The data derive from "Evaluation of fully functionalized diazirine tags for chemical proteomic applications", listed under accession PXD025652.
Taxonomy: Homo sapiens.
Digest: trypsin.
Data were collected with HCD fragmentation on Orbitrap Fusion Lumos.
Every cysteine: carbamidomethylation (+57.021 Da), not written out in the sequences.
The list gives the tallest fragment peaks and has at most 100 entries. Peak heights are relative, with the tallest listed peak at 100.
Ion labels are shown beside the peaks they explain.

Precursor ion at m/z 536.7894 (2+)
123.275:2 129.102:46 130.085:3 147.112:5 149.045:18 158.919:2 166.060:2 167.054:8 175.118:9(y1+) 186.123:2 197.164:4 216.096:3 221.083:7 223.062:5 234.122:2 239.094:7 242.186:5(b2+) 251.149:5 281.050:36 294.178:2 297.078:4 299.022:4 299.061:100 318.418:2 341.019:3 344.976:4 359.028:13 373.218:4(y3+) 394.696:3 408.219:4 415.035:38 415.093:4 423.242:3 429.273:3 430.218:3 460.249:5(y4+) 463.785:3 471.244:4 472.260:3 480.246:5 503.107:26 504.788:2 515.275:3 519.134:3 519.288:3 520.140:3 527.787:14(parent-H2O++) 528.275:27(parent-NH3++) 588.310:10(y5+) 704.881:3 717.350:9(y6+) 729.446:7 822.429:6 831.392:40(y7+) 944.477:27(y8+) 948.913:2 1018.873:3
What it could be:
  KLNEQSPTR, very high
Modified residues: none; Cleavages seen: 7 of 8; Protein: Vesicle-trafficking protein SEC22b (SEC22B, O75396); Organism: Homo sapiens; Stretches of unproven order: P7-T8